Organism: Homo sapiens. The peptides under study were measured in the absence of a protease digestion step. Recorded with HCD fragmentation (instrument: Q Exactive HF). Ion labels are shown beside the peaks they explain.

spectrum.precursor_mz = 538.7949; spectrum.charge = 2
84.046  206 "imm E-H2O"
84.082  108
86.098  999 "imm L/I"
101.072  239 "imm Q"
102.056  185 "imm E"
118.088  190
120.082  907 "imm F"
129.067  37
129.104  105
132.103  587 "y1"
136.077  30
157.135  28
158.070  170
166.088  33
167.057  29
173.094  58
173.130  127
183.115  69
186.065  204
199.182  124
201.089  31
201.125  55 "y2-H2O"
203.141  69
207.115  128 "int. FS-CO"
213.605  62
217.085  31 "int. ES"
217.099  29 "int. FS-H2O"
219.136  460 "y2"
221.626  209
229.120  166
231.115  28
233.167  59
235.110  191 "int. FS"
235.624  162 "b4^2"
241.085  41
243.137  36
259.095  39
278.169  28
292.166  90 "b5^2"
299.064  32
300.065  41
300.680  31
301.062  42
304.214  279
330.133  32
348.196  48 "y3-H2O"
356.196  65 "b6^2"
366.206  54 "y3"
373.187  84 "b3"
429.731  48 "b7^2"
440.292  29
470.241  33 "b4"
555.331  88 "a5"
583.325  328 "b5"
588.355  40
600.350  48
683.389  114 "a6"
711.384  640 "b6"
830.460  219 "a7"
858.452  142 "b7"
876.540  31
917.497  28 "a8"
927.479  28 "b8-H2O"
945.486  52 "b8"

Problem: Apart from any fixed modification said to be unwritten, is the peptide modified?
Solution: None to report.

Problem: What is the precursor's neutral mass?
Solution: The expression (m/z − 1.00728) × 2 evaluates to 1075.575 Da.

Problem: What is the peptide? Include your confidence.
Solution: RESPLQFSL
Confidence: secure

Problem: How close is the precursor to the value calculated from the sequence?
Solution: Since the calculated m/z is 538.7904, the error works out to +8.4 ppm.

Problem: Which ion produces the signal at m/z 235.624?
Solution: The ion b4^2 accounts for m/z 235.624: the first 4 residues (RESP), charge 2+.